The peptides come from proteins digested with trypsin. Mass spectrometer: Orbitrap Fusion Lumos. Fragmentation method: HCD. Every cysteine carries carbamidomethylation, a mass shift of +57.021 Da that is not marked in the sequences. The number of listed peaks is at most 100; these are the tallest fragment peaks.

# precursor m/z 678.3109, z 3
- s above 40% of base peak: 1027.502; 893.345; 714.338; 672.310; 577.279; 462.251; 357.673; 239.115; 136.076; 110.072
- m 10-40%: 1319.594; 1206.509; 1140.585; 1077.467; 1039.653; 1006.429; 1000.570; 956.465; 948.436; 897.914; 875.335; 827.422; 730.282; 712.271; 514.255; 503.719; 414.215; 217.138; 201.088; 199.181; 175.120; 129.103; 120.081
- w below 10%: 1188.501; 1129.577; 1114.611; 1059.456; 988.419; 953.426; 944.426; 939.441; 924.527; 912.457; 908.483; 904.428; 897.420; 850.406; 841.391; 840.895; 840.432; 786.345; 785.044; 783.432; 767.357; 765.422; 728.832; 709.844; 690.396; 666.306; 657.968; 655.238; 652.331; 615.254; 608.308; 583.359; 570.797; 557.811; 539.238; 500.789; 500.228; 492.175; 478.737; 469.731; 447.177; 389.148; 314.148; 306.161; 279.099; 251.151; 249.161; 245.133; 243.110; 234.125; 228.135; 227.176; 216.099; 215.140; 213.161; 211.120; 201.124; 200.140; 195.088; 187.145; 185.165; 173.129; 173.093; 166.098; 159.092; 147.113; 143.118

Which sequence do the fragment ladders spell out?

The precursor ion (m/z 678.3109, charge 3+) has a neutral mass of 2031.911 Da.

With water plus a proton (19.018) as the starting point, the y ladder from the C-terminus reads:
y1 175.120: +156.102 = R
y2 306.161: +131.041 = M
y? 462.251: +156.090 = perhaps R, or G + V (order unknown)
y? 577.279: +115.028 = D
y? 714.338: +137.059 = H
y? 827.422: +113.084 = L/I
y? 956.465: +129.043 = E
y? 1027.502: +71.037 = A
y? 1140.585: +113.083 = L/I
Remainder from the last y ion to MH+: 892.33 = a gap of unknown composition

b series from the N-terminal end, starting value H+ (1.007):
b2 239.115: +238.108 = perhaps H + T (order unknown)
b4 500.228: +261.113 = perhaps F + N (order unknown)
b5 615.254: +115.026 = D
b6 730.282: +115.028 = D
b7 893.345: +163.063 = Y
b8 1006.429: +113.084 = L/I
b9 1077.467: +71.038 = A
b10 1206.509: +129.042 = E
b11 1319.594: +113.085 = L/I

Reading, N- to C-terminus: [238.108][261.113]DDYLAELHD[156.090]MR (unresolved stretches are given as masses). L = Leu or Ile.

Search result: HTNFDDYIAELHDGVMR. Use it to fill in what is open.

238.108: HT, 238.107 by calculation
261.113: NF, 261.111 by calculation
156.090: GV, 156.090 by calculation
The peptide's calculated mass is 2031.911 Da.

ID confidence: 99%
Matched peaks:
y1: 175.12
y2: 306.16
y4: 462.25
y5: 577.28
y6: 714.34
y6^2: 357.67
y7: 827.42
y7^2: 414.22
y8: 956.47
y8^2: 478.74
y9: 1027.50
y9^2: 514.26
y10: 1140.59
y10^2: 570.80
y11^2: 652.33
y12^2: 709.84
y13^2: 767.36
y14^2: 840.90
y15^2: 897.91
y16^2: 948.44
b2: 239.12
b4: 500.23
b5: 615.25
b6: 730.28
b7: 893.35
b7^2: 447.18
b8: 1006.43
b8^2: 503.72
b9: 1077.47
b9^2: 539.24
b10: 1206.51
b11: 1319.59
b12^2: 728.83
b13^2: 786.35
y8-NH3: 939.44
y8-H2O^2: 469.73
b6-H2O: 712.27
b7-H2O: 875.34
b8-H2O: 988.42
b9-H2O: 1059.46
b10-H2O: 1188.50
a2: 211.12
parent-H2O^3: 672.31
int(AE-CO): 173.09
int(AE): 201.09
int(TN): 216.10
int(LH): 251.15
int(DY): 279.10
int(NFDD): 492.18
Imm-H: 110.07
Imm-F: 120.08
Imm-Y: 136.08
y14^2 13C: 841.39